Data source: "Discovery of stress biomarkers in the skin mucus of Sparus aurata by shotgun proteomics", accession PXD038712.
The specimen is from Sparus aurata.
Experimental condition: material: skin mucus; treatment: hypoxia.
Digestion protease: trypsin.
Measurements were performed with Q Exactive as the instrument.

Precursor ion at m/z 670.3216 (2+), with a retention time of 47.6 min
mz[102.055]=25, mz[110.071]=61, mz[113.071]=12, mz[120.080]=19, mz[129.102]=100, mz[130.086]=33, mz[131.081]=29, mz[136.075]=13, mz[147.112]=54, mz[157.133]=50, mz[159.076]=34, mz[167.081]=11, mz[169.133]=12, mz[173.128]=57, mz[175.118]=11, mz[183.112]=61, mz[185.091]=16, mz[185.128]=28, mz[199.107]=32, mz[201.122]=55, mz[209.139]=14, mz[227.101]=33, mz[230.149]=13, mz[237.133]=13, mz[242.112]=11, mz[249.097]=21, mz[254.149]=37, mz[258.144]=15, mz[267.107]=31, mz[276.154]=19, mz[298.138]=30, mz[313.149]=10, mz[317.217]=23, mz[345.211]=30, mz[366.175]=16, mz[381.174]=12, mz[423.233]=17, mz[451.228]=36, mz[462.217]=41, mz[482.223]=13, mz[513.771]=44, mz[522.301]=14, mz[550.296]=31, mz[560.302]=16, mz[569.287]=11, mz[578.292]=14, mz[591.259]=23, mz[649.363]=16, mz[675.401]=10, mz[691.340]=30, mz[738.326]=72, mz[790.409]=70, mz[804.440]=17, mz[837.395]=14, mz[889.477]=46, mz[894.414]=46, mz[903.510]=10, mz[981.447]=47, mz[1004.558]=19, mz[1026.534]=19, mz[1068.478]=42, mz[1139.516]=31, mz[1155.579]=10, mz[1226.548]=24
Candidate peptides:
- LSASSGVFEGEEK - very high
PTMs: none
Matched intensity: 45%
Cleavages seen: 11 of 12
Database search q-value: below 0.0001
Taxon: Sparus aurata
Neutral mass: 1338.629 Da
Order not fixed by the main ion series: G10-E11
Labelled peaks: 102.055 is imm(E); 120.080 is imm(F); 129.102 is y1-H2O; 130.086 is y1-NH3; 147.112 is y1; 173.128 is a2; 183.112 is b2-H2O; 201.122 is b2; 254.149 is b3-H2O; 258.144 is y2-H2O; 276.154 is y2; 462.217 is y4; 482.223 is y9-H2O 2+; 591.259 is y5; 738.326 is y6; 837.395 is y7; 894.414 is y8; 981.447 is y9; 1068.478 is y10; 1139.516 is y11; 1226.548 is y12
Probable second peptide in the scan: AIEHVVMNEGLK, 2+, precursor 670.35. Ions: 185.128 is b2; 317.217 is y3; 451.228 is b4; 550.296 is b5; 560.302 is y5; 649.363 is b6; 691.340 is y6; 790.409 is y7; 889.477 is y8; 1026.534 is y9; 1155.579 is y10